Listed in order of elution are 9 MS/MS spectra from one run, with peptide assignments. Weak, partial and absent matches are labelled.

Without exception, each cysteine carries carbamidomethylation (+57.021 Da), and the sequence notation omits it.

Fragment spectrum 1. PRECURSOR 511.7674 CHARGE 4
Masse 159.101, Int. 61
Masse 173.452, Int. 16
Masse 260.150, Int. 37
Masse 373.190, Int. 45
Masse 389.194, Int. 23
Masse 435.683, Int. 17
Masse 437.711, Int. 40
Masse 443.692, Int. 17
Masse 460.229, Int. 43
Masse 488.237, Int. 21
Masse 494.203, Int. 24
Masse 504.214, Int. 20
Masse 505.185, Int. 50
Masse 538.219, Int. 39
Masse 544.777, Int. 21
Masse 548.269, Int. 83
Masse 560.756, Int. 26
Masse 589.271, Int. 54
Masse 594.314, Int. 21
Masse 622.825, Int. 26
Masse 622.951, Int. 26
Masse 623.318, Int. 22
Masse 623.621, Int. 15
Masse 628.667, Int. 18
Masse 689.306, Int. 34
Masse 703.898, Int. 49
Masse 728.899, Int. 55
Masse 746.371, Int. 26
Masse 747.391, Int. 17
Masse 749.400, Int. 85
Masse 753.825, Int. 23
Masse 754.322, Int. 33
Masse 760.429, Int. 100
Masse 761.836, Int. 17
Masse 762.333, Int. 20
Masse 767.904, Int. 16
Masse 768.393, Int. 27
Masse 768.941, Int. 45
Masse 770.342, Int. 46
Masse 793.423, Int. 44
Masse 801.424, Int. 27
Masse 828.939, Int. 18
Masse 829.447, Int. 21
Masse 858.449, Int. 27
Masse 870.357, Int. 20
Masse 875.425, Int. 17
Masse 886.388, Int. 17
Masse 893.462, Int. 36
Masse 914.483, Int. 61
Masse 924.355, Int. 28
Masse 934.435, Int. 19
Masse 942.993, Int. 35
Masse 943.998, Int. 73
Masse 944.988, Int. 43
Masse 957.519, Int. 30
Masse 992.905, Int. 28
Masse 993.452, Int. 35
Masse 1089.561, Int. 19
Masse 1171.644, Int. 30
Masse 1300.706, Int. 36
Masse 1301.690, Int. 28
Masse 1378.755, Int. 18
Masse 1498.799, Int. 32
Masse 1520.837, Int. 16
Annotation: 159.101 -> z1; 260.150 -> z2; 373.190 -> z6++; 389.194 -> z3; 437.711 -> z7++; 460.229 -> z4; 488.237 -> z8++; 544.777 -> z9++; 548.269 -> c6; 589.271 -> z5; 594.314 -> z10++; 622.825 -> z11++; 628.667 -> z17+++; 728.899 -> c14++; 749.400 -> z13++; 793.423 -> c15++; 801.424 -> c8; 828.939 -> c16++; 829.447 -> c16++ isotope; 858.449 -> c9; 875.425 -> z7+H; 893.462 -> c17++; 943.998 -> c18++; 957.519 -> c10; 1089.561 -> z9+H; 1171.644 -> c12; 1300.706 -> c13; 1498.799 -> z13+H
Call: GSGELSRPGVLTEREAETR
Confidence in the match: 99%
Theoretical neutral mass: 2043.0345 Da; Error: +2.9 ppm; Backbone bonds with an ion: 13 of 18; Observed mass: 2043.040 Da; Residues the ladder does not order: G1-S2, G3-S6, R7-P8

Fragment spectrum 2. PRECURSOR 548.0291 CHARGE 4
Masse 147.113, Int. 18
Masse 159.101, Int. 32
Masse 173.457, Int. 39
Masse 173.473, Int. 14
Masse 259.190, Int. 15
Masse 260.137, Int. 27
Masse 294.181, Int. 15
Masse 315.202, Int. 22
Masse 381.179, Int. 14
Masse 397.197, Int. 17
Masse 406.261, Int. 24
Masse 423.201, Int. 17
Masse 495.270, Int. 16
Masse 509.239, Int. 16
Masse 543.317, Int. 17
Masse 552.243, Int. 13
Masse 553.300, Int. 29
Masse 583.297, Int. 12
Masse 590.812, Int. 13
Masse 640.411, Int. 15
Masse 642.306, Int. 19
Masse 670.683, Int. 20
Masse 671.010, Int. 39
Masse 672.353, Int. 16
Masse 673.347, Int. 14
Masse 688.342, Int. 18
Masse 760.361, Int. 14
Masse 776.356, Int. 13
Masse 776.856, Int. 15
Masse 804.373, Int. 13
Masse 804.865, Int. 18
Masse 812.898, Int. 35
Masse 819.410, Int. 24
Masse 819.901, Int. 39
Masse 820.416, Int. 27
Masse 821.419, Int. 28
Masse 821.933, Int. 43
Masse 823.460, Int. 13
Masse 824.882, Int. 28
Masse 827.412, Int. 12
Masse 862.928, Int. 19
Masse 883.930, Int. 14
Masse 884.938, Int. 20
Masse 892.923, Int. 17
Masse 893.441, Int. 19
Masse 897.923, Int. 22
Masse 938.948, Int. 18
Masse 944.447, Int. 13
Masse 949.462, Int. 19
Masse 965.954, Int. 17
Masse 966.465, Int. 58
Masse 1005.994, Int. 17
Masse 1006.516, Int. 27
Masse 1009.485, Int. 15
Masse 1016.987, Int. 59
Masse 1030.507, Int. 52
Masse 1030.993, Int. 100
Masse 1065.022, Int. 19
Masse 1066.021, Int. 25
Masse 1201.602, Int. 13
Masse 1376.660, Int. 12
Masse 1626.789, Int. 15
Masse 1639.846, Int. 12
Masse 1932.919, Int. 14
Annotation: 147.113 -> y1; 259.190 -> z2; 294.181 -> c2; 406.261 -> z3; 495.270 -> z9++; 553.300 -> c5; 670.683 -> z18+++; 688.342 -> z12++; 819.410 -> z14++; 892.923 -> c16++; 966.465 -> c17++; 1030.507 -> c18++
Call: YLTGTYVQEESPEGGRFKK
Confidence in the match: 90%
Theoretical neutral mass: 2188.0800 Da; Error: +3.3 ppm; Backbone bonds with an ion: 8 of 18; Observed mass: 2188.087 Da; Residues the ladder does not order: T3-T5, Y6-V7, Q8-E10, S11-R16

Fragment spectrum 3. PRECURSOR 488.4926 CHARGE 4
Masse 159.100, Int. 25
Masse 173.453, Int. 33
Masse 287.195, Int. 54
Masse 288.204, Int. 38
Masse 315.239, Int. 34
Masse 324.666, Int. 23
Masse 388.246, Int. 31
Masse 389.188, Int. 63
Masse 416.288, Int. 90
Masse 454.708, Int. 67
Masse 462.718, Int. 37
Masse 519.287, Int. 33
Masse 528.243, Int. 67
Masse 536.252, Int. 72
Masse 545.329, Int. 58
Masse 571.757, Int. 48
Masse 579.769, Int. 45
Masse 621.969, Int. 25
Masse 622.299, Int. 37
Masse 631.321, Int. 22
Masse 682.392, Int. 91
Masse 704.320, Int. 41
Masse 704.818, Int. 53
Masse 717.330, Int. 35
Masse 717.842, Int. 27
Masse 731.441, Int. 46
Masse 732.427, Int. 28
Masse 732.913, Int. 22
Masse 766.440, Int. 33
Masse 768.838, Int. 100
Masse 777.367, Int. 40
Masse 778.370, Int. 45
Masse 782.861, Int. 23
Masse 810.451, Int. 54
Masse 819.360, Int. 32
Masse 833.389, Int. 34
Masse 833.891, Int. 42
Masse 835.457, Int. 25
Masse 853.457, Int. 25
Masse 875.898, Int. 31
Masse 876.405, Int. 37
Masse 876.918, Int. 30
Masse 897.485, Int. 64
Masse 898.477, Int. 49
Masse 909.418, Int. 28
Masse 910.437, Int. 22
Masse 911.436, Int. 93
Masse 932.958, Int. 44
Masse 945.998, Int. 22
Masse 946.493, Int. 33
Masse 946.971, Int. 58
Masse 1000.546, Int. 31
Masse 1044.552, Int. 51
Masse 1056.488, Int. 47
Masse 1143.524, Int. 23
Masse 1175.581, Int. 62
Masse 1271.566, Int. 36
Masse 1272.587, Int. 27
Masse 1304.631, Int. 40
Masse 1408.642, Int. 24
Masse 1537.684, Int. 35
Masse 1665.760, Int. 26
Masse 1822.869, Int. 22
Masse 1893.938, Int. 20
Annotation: 287.195 -> z2; 288.204 -> z2+H; 315.239 -> c3; 324.666 -> z5++; 388.246 -> z3; 389.188 -> z6++; 416.288 -> c4; 454.708 -> z7++; 519.287 -> z4; 528.243 -> z8++; 545.329 -> c5; 571.757 -> z9++; 621.969 -> z15+++; 622.299 -> z15+++ isotope; 682.392 -> c6; 704.320 -> z11++; 704.818 -> z11++ isotope; 717.330 -> c12++; 768.838 -> z12++; 777.367 -> z6; 782.861 -> c13++; 810.451 -> c7; 819.360 -> z13++; 833.389 -> c14++; 833.891 -> c14++ isotope; 875.898 -> z14++; 876.405 -> z14++ isotope; 897.485 -> c8; 909.418 -> z7+H; 911.436 -> c15++; 1044.552 -> c9; 1056.488 -> z8+H; 1143.524 -> z9+H; 1175.581 -> c10; 1304.631 -> c11; 1408.642 -> z11+H; 1537.684 -> z12+H; 1665.760 -> c14
Call: ALITEHQSFMEEMTRK
Confidence in the match: 99%
Theoretical neutral mass: 1949.9339 Da; Error: +3.8 ppm; Backbone bonds with an ion: 15 of 15; Observed mass: 1949.941 Da; Residues the ladder does not order: none

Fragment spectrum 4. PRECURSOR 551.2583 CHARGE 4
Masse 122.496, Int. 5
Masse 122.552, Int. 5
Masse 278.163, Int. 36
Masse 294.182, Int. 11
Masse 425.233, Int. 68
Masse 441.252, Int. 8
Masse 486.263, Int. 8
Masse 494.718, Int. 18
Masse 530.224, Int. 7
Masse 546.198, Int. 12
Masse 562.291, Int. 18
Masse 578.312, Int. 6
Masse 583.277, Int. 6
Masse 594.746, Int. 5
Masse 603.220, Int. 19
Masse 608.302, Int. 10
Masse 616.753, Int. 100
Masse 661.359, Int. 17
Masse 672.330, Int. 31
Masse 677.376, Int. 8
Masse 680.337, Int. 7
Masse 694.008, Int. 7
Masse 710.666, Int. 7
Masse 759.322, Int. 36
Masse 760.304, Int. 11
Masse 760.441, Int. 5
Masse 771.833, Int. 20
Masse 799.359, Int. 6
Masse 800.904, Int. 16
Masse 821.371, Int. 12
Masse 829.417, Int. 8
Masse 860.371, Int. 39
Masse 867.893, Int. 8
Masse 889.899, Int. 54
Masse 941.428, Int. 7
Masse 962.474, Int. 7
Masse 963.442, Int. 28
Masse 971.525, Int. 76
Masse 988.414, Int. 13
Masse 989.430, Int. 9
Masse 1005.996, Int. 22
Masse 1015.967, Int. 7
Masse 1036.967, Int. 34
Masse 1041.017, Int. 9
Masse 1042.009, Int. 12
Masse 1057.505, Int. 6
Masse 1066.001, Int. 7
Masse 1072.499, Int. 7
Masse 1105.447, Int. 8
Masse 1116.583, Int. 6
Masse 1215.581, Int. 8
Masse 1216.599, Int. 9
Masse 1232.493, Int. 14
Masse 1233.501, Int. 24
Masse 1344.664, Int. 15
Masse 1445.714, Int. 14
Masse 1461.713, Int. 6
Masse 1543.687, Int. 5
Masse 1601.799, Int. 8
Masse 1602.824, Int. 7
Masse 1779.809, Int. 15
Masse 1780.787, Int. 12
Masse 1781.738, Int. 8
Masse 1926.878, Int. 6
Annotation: 278.163 -> z2; 294.182 -> y2; 603.220 -> c5; 672.330 -> z13++; 759.322 -> c6; 800.904 -> z15++; 860.371 -> c7; 963.442 -> c18++; 989.430 -> c8; 1036.967 -> c19++; 1344.664 -> z13+H; 1445.714 -> z14+H
Call: HM[Oxidation]EGDRTEAPVPTDASTPFK
Confidence in the match: 85%
Theoretical neutral mass: 2201.0059 Da; Error: -0.8 ppm; Backbone bonds with an ion: 6 of 19; Observed mass: 2201.004 Da; Residues the ladder does not order: H1-D5, A9-P18

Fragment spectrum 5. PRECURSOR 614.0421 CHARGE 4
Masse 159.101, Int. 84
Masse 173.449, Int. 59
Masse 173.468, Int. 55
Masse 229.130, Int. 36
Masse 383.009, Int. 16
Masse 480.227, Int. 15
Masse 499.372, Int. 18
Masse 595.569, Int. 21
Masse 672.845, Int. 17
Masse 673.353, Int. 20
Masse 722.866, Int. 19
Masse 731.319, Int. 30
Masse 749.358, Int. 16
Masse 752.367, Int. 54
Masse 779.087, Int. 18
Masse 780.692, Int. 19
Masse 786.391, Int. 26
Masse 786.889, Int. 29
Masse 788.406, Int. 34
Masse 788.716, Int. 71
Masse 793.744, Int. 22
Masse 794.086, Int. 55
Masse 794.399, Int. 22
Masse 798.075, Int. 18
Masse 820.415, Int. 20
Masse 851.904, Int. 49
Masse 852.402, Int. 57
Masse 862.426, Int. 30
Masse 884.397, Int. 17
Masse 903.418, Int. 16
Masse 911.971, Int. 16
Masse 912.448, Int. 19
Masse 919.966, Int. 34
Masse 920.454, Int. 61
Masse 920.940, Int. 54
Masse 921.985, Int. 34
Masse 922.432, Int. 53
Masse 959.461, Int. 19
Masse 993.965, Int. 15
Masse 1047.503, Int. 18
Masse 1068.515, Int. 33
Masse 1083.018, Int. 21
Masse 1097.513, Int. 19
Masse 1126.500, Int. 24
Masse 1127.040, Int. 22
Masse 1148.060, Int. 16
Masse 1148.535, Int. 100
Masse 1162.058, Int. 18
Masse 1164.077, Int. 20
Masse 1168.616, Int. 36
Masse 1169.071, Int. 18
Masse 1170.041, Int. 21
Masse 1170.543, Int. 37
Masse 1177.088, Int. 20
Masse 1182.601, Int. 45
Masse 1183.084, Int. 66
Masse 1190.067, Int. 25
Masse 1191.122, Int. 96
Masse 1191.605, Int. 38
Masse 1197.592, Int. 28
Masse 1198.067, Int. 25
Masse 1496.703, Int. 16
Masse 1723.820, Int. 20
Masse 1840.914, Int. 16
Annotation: 159.101 -> z1; 731.319 -> z5; 752.367 -> c7; 786.391 -> z13++; 786.889 -> z13++ isotope; 851.904 -> z14++; 852.402 -> z14++ isotope; 862.426 -> c16++; 959.461 -> z8+H; 1068.515 -> c19++; 1126.500 -> c10; 1148.535 -> c20++; 1496.703 -> c13; 1723.820 -> c16
Call: VSSSCLTMENKLEGIGQFHCR
Confidence in the match: 90%
Theoretical neutral mass: 2452.1297 Da; Error: +3.9 ppm; Backbone bonds with an ion: 7 of 20; Observed mass: 2452.139 Da; Residues the ladder does not order: V1-T7, E9-N10, K11-E13, G14-G16, Q17-H19

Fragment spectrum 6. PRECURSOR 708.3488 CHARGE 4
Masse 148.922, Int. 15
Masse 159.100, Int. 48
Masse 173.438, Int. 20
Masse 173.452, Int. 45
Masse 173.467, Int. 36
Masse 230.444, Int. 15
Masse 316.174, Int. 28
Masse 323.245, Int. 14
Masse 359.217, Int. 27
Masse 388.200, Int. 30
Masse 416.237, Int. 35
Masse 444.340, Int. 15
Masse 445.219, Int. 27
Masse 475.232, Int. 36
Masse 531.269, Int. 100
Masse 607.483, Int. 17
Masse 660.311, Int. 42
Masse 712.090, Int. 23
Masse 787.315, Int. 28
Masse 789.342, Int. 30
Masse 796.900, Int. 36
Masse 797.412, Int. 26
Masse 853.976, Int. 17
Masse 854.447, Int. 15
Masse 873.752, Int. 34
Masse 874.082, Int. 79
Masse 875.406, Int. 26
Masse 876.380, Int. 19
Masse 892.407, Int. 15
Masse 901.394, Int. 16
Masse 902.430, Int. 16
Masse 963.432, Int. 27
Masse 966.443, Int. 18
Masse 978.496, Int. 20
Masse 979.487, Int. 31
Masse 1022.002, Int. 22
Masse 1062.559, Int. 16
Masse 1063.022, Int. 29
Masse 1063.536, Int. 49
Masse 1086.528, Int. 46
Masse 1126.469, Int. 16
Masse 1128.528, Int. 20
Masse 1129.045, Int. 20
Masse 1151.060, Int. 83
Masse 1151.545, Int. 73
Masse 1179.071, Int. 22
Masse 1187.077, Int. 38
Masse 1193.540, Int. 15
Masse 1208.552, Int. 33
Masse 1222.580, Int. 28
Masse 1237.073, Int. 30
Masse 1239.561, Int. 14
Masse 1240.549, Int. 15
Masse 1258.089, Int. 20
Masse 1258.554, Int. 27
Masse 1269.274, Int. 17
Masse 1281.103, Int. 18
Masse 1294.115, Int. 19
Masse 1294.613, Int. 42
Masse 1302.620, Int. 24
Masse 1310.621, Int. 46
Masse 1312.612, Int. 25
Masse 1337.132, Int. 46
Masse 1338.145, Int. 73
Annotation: 159.100 -> z1; 359.217 -> z3; 388.200 -> c3; 416.237 -> z4; 475.232 -> c4; 531.269 -> z5; 660.311 -> z6; 789.342 -> z7; 796.900 -> c13++; 876.380 -> z8; 963.432 -> z9; 978.496 -> c16++; 1022.002 -> c17++; 1086.528 -> c18++; 1126.469 -> z10; 1128.528 -> z19++; 1151.060 -> c19++; 1179.071 -> z20++; 1208.552 -> c20++; 1222.580 -> z21++; 1237.073 -> c21++; 1239.561 -> z11; 1302.620 -> z22++; 1337.132 -> c23++
Call: LPCSTRPHWLEPTIYSSEEDGLSR
Confidence in the match: 90%
Theoretical neutral mass: 2829.3392 Da; Error: +9.5 ppm; Backbone bonds with an ion: 14 of 23; Observed mass: 2829.366 Da; Residues the ladder does not order: L1-P2, R6-T13, L22-S23

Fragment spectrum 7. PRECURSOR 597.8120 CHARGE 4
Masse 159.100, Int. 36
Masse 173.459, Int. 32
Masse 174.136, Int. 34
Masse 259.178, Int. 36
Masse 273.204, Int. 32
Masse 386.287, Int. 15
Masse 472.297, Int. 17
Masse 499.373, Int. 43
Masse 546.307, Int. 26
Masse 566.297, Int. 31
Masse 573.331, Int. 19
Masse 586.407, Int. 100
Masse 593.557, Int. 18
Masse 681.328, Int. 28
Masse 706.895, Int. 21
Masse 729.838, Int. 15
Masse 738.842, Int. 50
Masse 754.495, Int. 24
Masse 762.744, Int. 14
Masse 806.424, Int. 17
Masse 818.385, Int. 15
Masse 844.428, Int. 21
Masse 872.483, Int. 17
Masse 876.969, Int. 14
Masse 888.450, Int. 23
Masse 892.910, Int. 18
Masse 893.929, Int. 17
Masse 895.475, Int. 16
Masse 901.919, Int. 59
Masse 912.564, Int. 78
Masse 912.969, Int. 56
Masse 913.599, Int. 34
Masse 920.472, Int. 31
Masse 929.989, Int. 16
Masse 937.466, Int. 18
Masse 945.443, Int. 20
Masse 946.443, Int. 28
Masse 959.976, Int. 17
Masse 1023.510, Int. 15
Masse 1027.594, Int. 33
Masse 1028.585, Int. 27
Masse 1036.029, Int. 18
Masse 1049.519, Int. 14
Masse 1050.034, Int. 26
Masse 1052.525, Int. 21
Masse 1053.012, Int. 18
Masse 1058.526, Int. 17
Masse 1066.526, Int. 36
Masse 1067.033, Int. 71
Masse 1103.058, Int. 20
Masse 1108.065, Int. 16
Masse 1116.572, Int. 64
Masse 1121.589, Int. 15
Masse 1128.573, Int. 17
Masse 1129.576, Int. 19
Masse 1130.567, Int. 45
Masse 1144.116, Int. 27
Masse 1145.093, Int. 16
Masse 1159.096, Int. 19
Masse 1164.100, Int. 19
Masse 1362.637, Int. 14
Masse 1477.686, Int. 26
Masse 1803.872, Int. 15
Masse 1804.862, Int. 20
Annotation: 174.136 -> c1; 472.297 -> c5; 1023.510 -> z18++
Call: RLGAGMLEPPFKPDPQAIYCK
Confidence in the match: 60%
Observed mass: 2387.219 Da

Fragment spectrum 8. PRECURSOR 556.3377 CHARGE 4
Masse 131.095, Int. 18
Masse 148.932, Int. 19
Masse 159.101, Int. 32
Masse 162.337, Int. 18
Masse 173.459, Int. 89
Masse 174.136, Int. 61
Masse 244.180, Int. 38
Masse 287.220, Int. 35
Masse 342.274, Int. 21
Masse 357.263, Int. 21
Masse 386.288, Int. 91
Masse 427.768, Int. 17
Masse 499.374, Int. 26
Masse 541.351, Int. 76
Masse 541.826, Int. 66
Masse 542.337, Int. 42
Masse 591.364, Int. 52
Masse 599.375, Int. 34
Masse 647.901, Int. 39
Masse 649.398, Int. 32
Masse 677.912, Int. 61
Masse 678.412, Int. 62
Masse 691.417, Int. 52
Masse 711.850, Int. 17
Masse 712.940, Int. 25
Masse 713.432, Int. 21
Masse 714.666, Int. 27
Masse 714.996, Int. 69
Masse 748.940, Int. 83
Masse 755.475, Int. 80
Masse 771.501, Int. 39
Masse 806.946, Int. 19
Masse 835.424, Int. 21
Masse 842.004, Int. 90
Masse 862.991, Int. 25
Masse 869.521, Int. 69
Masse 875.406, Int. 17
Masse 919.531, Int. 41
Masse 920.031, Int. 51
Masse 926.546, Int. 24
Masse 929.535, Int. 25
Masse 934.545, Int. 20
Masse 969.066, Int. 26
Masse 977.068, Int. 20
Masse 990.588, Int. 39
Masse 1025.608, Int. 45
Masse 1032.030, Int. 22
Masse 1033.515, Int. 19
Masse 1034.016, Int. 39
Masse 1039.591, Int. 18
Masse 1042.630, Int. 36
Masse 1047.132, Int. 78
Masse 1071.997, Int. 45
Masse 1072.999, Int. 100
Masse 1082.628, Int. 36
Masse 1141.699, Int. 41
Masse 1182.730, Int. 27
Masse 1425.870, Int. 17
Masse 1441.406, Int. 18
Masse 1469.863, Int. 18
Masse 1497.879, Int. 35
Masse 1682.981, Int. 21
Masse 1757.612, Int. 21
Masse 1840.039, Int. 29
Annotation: 131.095 -> z1; 174.136 -> c1; 244.180 -> z2; 287.220 -> c2; 357.263 -> z3; 386.288 -> c3; 499.374 -> c4; 541.351 -> z5; 541.826 -> z10++; 591.364 -> z11++; 647.901 -> z12++; 649.398 -> c11++; 677.912 -> c12++; 678.412 -> c12++ isotope; 691.417 -> z13++; 748.940 -> z14++; 755.475 -> z7; 771.501 -> y7; 842.004 -> c15++; 862.991 -> z16++; 869.521 -> z8; 919.531 -> z17++; 920.031 -> z17++ isotope; 926.546 -> z9; 929.535 -> c8; 969.066 -> z18++; 990.588 -> c18++; 1025.608 -> z19++; 1042.630 -> c9; 1047.132 -> c19++; 1141.699 -> c10; 1182.730 -> z11+H; 1682.981 -> c15
Call: RIVLIDDSIVRGNTISPIIK
Confidence in the match: 99%
Theoretical neutral mass: 2221.3158 Da; Error: +2.6 ppm; Backbone bonds with an ion: 16 of 19; Observed mass: 2221.322 Da; Residues the ladder does not order: I5-D6, T14-I15, S16-P17

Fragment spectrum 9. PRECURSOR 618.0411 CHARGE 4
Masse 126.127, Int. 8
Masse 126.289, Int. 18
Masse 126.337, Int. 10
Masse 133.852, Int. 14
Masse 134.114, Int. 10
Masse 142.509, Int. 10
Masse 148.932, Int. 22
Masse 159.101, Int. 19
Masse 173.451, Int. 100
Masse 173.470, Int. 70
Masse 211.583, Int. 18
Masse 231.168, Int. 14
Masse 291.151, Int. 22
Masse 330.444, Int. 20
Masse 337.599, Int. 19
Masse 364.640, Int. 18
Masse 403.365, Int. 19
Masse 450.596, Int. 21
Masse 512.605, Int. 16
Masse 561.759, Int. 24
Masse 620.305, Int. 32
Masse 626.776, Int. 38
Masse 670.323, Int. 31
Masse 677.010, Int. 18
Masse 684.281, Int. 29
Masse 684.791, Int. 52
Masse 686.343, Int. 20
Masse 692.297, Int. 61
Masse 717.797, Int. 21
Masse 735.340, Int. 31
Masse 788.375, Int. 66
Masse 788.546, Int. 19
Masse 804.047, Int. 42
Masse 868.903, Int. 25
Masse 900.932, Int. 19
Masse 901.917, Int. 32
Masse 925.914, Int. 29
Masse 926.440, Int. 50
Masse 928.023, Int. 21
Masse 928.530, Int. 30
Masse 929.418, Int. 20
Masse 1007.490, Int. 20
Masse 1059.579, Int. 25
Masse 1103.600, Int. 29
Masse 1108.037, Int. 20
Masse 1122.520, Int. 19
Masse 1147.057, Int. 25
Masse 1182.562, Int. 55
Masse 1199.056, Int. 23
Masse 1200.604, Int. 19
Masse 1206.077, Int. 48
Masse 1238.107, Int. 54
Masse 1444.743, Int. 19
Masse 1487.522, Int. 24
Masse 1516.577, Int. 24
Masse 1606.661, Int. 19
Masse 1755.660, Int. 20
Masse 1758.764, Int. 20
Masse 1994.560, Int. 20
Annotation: 159.101 -> z1; 291.151 -> c2; 620.305 -> c5; 626.776 -> z11++; 670.323 -> z6; 684.281 -> z12++; 686.343 -> y6; 735.340 -> c6; 900.932 -> c15++; 925.914 -> z16++; 929.418 -> c16++; 1103.600 -> c9; 1122.520 -> z10+H; 1147.057 -> z20++
Call: CLLDTDVLRDMQEGHGGWNPR
Confidence in the match: 90%
Theoretical neutral mass: 2468.1325 Da; Error: +1.1 ppm; Backbone bonds with an ion: 9 of 20; Observed mass: 2468.135 Da; Residues the ladder does not order: L3-T5, V7-R9, M11-H15, G17-P20

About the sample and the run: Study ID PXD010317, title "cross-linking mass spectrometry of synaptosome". The specimen is from Mus musculus. Sample details: run type: fraction series; strain: C57BL/6; material: cerebellum; extract: synaptosome fraction; treatment: DSSO cross-linking; fraction: SCX fraction 19. Digestion protease: trypsin. How were the spectra acquired? On LTQ Orbitrap Elite, using ETD.